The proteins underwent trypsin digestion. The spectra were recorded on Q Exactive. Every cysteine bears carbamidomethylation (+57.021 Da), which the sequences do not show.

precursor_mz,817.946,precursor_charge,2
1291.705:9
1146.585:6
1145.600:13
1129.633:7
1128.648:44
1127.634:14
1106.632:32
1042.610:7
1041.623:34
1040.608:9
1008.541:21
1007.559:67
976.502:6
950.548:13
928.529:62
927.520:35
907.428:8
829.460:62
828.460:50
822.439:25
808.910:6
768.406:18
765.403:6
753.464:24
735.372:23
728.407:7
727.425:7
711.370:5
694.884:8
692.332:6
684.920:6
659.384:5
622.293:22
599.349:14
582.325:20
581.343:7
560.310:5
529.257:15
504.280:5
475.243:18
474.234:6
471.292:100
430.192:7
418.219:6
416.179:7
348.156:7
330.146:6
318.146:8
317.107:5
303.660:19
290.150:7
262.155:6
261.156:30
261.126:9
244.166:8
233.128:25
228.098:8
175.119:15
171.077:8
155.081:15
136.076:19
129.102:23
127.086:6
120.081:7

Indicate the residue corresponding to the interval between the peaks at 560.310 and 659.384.
A gap of 99.074 fits valine (V), residue mass 99.068.

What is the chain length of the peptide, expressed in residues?
15 residues long.

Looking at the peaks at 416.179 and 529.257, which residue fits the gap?
Here the gap is 113.078, a match for leucine or isoleucine (L/I) with its residue mass of 113.084.

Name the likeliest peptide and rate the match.
  VNSDLVGKYVNIASR | 0.99

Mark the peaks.
immonium Y: 136.076
y1: 175.119
y2: 262.155
int NSD: 317.107
b4: 416.179
int NSDL: 430.192
y9++: 504.280
b5: 529.257
y5: 560.310
y6: 659.384
y14++: 768.406
y7: 822.439
y8: 950.548
b9: 976.502
y9: 1007.559
y10: 1106.632
Probably co-isolated: STGPYSLVTQQPLGGK (2+), giving y3 261.156, y5 471.292, y6 599.349, y9 927.520, y10 1040.608, y11 1127.634